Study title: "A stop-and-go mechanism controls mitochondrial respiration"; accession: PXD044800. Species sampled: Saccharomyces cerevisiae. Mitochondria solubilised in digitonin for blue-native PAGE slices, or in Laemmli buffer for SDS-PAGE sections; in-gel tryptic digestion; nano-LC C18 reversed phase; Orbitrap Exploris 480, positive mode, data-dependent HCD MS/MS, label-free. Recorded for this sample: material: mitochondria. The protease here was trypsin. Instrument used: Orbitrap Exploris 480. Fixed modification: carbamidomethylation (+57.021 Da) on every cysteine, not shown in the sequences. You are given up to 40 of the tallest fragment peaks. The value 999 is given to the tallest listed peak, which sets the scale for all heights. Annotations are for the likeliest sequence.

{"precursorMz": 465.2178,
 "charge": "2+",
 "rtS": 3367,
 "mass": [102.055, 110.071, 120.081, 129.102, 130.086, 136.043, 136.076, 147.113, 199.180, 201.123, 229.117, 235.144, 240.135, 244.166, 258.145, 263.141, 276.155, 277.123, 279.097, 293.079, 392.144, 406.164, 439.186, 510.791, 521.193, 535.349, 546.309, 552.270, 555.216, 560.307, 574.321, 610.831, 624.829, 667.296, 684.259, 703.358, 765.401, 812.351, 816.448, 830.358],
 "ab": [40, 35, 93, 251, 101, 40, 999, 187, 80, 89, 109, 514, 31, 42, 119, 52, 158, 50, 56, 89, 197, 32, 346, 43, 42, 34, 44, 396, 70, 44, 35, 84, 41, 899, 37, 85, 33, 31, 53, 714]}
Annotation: y1 at 147.113, y2 at 276.155, y3 at 439.186, y4 at 552.270, y5 at 667.296, y6 at 830.358, b2 at 263.141, y1-H2O at 129.102, y1-NH3 at 130.086, y2-H2O at 258.145, y6-H2O at 812.351, a2 at 235.144, internal DL-CO at 201.123, internal DL at 229.117, internal LM(+31.99) at 277.123, internal YD at 279.097, internal M(+31.99)E at 293.079, internal LM(+31.99)E at 406.164, internal DLM(+31.99)E at 521.193, imm(E) at 102.055, imm(Y) at 136.076
Peptide: VYDLM(+31.99)EK
Match probability: 90%
Mods: dioxidation on M5
Elemental formula: C40H64N8O15S
Matched intensity: 82%
Bonds covered: 6 of 6
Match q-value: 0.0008
Protein: Alcohol dehydrogenase 3, mitochondrial (ADH3, P07246)
Protein's organism: Saccharomyces cerevisiae
Stretches of unproven order: none